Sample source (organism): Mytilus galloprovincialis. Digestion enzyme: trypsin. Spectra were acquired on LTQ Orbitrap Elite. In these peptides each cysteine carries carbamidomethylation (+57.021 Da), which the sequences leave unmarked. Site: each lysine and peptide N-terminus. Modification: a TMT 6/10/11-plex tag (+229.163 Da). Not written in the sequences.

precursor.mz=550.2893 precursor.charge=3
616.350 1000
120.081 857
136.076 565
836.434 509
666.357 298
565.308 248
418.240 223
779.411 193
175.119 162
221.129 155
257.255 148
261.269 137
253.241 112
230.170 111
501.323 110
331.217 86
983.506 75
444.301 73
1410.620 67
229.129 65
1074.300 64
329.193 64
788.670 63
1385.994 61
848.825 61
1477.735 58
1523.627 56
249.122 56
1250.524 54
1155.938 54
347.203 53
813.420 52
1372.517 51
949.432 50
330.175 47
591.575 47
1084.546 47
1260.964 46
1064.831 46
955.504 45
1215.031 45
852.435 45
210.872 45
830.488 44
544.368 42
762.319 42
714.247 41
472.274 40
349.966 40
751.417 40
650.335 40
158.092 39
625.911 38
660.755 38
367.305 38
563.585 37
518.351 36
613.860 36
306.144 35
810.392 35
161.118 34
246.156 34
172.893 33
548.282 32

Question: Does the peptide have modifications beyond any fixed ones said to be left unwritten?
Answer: No, nothing to report.

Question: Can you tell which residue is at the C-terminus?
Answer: Arginine, i.e. R.

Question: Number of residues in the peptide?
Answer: Peptide length = 13 residues.

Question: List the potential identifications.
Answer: TLGDYGFTFATAR
Certainty: 99%

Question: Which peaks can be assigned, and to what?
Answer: 120.081 = Imm-F, 136.076 = Imm-Y, 158.092 = y1-NH3, 175.119 = y1, 221.129 = int FT-CO, 229.129 = y2-NH3, 230.170 = intact tag, 246.156 = y2, 249.122 = int FT, 306.144 = int GFT, 329.193 = y3-H2O, 330.175 = y3-NH3, 331.217 = b1, 347.203 = y3, 418.240 = y4, 444.301 = b2, 501.323 = b3, 548.282 = y5-NH3, 565.308 = y5, 616.350 = b4, 666.357 = y6, 751.417 = a5, 779.411 = b5, 813.420 = y7, 836.434 = b6, 852.435 = y8-H2O, 955.504 = a7, 983.506 = b7, 1084.546 = b8

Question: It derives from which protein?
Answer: Elongin-B (MGAL_10B029034, A0A8B6FP56), residues 84 to 96.

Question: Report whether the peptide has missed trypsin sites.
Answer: No missed cleavages.

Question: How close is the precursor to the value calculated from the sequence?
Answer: The deviation from the calculated m/z of 550.2893 is +0.1 ppm.